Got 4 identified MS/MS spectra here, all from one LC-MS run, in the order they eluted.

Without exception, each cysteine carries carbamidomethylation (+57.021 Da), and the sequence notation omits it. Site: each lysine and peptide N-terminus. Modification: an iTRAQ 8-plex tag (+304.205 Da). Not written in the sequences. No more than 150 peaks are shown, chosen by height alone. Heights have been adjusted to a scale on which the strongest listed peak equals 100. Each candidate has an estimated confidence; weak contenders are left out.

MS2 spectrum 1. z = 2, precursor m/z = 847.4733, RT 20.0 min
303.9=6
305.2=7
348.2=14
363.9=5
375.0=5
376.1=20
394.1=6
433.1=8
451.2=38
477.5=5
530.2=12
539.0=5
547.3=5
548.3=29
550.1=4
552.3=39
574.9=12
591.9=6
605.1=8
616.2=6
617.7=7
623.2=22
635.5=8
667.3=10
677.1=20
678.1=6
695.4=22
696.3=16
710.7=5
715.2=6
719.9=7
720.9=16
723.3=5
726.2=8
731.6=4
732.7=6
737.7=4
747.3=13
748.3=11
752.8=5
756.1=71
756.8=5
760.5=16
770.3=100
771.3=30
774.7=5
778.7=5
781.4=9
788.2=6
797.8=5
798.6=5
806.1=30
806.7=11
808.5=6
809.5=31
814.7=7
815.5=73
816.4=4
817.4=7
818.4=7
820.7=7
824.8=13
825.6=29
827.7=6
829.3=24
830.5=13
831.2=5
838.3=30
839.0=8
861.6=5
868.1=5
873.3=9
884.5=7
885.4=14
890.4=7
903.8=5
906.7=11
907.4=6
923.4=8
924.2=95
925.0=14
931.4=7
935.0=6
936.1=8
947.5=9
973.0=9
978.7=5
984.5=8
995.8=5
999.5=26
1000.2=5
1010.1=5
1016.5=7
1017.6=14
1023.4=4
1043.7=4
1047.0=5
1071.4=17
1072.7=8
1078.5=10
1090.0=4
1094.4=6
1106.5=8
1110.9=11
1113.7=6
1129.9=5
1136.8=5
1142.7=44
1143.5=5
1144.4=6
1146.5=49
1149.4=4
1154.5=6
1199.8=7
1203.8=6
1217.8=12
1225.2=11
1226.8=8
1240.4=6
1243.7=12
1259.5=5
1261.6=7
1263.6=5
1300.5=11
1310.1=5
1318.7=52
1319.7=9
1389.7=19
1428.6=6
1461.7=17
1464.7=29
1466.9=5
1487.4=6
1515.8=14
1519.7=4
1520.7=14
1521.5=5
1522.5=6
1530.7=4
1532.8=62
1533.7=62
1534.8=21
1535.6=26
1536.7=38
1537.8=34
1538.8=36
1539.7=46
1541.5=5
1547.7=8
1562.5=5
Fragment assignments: 451.2 is y1 | 552.3 is y2 | 623.2 is y3 | 770.3 is y4 | 885.4 is y5 | 999.5 is y6 | 1146.5 is y7 | 1217.8 is y8 | 1318.7 is y9 | 376.1 is b1 | 548.3 is b3 | 695.4 is b4 | 809.5 is b5 | 924.2 is b6 | 1071.4 is b7 | 1142.7 is b8 | 1243.7 is b9 | 530.2 is b3-H2O | 677.1 is b4-H2O | 907.4 is b6-NH3 | 348.2 is a1 | 667.3 is a4 | 838.3 is precursor-H2O²⁺ | 678.1 is b4-H2O M+1 | 771.3 is y4 M+1 | 1319.7 is y9 M+1
Match: ATAFNDFATK (confidence 0.99)

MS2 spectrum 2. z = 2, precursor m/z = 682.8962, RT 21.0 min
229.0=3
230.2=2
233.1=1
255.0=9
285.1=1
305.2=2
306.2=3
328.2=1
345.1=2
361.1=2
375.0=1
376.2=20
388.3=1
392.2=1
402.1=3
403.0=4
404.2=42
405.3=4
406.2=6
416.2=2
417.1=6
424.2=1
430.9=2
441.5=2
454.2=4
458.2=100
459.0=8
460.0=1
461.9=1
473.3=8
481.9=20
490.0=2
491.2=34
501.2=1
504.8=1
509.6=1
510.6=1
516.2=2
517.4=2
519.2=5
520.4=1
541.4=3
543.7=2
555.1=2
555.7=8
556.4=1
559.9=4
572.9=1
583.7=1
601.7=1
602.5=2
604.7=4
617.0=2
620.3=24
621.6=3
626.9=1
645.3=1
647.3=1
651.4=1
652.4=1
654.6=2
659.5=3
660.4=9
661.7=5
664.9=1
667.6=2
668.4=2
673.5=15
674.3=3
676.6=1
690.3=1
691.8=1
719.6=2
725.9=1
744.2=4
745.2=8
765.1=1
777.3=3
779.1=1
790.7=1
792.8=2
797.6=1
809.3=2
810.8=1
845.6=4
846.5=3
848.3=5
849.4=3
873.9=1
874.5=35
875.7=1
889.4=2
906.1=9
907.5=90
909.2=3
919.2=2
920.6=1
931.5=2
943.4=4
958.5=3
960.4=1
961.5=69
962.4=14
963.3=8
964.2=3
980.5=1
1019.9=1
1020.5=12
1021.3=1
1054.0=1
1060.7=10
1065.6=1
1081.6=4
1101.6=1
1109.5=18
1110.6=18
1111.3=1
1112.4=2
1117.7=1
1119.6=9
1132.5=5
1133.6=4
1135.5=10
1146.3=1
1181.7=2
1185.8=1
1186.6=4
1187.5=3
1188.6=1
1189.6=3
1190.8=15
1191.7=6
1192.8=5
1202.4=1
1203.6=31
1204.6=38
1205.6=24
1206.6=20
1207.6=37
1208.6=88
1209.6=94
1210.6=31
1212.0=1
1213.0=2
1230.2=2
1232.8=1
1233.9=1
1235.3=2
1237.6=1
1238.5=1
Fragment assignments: 345.1 is y3 | 458.2 is y4 | 777.3 is y7 | 874.5 is y8 | 961.5 is y9 | 404.2 is b1 | 491.2 is b2 | 907.5 is b6 | 1020.5 is b7 | 1119.6 is b8 | 1190.8 is b9 | 229.0 is y2-NH3 | 943.4 is y9-H2O | 473.3 is b2-H2O | 376.2 is a1 | 405.3 is b1 M+1 | 459.0 is y4 M+1 | 962.4 is y9 M+1 | 1191.7 is b9 M+1
Match: VSPGFDIVAR (confidence 0.99)

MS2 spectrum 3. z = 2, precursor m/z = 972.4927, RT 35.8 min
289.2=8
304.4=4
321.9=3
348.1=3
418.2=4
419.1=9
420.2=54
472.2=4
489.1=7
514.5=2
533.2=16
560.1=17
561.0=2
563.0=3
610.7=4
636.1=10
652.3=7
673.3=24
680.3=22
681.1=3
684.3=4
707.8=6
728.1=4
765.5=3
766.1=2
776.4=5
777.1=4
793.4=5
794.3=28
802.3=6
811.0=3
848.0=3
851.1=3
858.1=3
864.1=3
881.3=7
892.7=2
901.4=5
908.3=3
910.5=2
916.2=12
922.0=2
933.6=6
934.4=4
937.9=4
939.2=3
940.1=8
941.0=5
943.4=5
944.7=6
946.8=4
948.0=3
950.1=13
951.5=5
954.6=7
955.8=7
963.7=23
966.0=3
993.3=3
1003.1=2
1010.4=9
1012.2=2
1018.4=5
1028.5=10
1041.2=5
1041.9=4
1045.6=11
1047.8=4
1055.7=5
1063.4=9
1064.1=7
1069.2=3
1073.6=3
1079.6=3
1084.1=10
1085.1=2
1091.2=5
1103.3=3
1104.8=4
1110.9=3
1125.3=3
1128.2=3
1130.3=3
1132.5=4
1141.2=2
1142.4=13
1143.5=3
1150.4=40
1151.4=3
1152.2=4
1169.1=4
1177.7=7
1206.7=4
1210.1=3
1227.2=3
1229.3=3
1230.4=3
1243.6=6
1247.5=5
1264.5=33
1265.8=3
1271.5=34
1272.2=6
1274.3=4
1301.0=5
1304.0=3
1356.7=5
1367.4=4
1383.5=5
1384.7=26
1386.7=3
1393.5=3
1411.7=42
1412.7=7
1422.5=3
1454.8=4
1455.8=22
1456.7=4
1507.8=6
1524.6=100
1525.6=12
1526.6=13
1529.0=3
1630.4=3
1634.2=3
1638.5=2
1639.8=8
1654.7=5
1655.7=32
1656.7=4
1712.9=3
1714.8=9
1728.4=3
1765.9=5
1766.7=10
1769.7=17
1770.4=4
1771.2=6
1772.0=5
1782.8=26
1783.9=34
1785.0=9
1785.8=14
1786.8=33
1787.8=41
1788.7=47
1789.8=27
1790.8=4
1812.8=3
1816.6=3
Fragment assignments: 289.2 is y2 | 418.2 is y3 | 489.1 is y4 | 560.1 is y5 | 673.3 is y6 | 802.3 is y7 | 916.2 is y8 | 1063.4 is y9 | 1150.4 is y10 | 1264.5 is y11 | 1411.7 is y12 | 1524.6 is y13 | 420.2 is b1 | 533.2 is b2 | 680.3 is b3 | 794.3 is b4 | 881.3 is b5 | 1028.5 is b6 | 1142.4 is b7 | 1271.5 is b8 | 1384.7 is b9 | 1455.8 is b10 | 1526.6 is b11 | 1655.7 is b12 | 1769.7 is b13 | 1132.5 is y10-H2O | 1247.5 is y11-NH3 | 1393.5 is y12-H2O | 776.4 is b4-H2O | 1010.4 is b6-H2O | 652.3 is a3 | 1243.6 is a8 | 963.7 is precursor-H2O²⁺ | 561.0 is y5 M+1 | 1143.5 is b7 M+1 | 1151.4 is y10 M+1 | 1412.7 is y12 M+1 | 1456.7 is b10 M+1 | 1525.6 is y13 M+1 | 1656.7 is b12 M+1
Match: DIFNSFNELAAENR (confidence 0.99)

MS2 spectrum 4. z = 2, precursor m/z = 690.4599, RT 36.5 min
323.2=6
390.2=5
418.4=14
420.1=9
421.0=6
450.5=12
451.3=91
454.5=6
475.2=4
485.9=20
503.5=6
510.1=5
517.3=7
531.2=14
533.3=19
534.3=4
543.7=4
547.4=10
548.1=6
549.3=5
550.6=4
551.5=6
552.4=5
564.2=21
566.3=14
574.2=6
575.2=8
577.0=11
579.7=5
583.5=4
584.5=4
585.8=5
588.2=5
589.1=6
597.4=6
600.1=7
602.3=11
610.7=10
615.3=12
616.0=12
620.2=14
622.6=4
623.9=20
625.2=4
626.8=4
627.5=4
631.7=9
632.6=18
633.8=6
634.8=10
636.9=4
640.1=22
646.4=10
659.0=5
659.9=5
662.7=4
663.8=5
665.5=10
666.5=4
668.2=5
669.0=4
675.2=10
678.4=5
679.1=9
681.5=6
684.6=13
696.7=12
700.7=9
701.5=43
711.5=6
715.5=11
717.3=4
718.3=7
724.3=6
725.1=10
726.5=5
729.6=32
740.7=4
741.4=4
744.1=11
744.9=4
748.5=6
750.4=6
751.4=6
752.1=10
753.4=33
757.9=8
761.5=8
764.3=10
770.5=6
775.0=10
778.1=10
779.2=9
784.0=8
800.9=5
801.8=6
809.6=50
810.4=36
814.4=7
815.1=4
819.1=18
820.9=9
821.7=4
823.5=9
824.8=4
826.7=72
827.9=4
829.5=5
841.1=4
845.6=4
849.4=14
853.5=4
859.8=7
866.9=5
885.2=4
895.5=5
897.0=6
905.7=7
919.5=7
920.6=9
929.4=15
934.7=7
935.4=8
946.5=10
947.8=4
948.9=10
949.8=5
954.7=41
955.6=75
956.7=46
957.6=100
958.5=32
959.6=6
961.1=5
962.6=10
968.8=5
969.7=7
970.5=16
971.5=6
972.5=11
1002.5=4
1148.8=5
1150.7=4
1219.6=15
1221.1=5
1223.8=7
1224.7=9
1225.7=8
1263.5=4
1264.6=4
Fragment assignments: 451.3 is y1 | 566.3 is y2 | 665.5 is y3 | 849.4 is y5 | 962.6 is y6 | 418.4 is b1 | 531.2 is b2 | 602.3 is b3 | 715.5 is b4 | 929.4 is b6 | 666.5 is y3 M+1
Match: LLALVDK (confidence 0.90)

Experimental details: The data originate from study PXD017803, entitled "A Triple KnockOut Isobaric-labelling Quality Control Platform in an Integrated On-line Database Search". The analysed material came from Saccharomyces cerevisiae. The study presents a quality control platform for isobaric-tag (TMTpro) quantification built on a Triple Knock-Out yeast digest standard, in which knockout channels reveal ratio compression from ion interference. Labelled standard digests are acquired with different acquisition methods to compare interference and instrument performance. Cleavage enzyme: trypsin. Fragmentation = CID. Fragment m/z values are accurate only to about 0.5.